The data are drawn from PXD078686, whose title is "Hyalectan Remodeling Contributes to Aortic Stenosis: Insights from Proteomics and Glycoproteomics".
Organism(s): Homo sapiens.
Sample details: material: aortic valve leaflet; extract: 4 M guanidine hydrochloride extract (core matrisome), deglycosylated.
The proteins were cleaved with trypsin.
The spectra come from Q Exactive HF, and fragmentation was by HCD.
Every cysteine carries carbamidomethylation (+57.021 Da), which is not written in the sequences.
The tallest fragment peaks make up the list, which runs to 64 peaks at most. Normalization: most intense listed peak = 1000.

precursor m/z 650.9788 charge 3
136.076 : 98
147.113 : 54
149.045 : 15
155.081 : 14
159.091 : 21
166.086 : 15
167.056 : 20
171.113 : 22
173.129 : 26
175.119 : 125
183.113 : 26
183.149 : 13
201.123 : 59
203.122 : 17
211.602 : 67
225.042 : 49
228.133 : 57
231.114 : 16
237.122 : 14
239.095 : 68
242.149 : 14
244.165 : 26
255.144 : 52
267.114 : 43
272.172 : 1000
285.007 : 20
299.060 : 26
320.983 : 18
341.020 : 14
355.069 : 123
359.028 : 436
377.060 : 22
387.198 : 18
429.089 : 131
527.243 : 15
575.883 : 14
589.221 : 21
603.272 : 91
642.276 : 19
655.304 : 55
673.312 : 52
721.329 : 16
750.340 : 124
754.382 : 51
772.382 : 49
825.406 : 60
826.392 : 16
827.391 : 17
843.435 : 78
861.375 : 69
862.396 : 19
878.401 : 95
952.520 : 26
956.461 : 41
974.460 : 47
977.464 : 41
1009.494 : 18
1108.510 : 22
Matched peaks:
175.119	y1 +R
272.172	y2 +P
387.198	y3 +D
603.272	y5 +TD
750.340	y6 +F
878.401	y7 +Q
977.464	y8 +V
1108.510	y9 +M
171.113	b2 +IG
673.312	b7
772.382	b8 +V
974.460	b10 +AM
255.144	y2-17
861.375	y7-17
527.243	b6-18
655.304	b7-18
825.406	b9-18
826.392	b9-17
244.165	a3
203.122	int(MV-28)
228.133	int(QV)
231.114	int(MV)
827.391	b9-17 iso1
Potential peptides:
1. IGTDGTQVAMVQFTDDPR (confident, 99%)
Modifications: none; Elemental formula: C82H131N23O30S; Precursor mass error: -0.4 ppm; Explained intensity: 55%; Protein: Collagen alpha-1(XIV) chain (COL14A1, Q05707); Taxon: Homo sapiens; Precursor neutral mass: 1949.915 Da; Order not fixed by the main ion series: I1-G2, T3-Q7, T14-D15